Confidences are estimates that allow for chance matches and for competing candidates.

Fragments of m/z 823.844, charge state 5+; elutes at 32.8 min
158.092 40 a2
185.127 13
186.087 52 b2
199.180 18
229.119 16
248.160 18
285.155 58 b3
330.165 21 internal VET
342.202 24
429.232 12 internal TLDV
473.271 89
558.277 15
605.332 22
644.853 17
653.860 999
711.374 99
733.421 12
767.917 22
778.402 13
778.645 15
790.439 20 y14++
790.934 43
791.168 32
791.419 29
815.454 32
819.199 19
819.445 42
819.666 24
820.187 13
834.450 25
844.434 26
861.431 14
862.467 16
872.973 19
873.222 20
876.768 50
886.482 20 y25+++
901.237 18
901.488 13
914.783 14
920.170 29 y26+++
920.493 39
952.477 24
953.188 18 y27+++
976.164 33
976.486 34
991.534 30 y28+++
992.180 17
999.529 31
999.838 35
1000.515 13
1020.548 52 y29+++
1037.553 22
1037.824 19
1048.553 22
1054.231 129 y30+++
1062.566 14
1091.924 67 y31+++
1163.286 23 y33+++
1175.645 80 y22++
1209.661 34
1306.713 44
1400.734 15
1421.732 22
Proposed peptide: NAVETLDVITSDVTGIHATGRKAADGRDVYHIHIISAAK - 0.90
PTMs: none
Chemical formula: C178H292N54O58
Matched intensity: 22%
Bond coverage: 12 of 38
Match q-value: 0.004
Species: Akkermansia muciniphila
Likely also present: LLDPPLHEFLPQTK [z=2] - y2 248.16, b3 342.20, y4 473.27, y6 733.42, y7 862.47, y8 999.53, b9 1062.57, y10 1209.66, y11 1306.71

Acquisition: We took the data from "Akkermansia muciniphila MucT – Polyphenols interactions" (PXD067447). The sample was obtained from Akkermansia muciniphila ATCC BAA-835. Protease used: trypsin. Instrument: Orbitrap Exploris 480; fragmentation: HCD.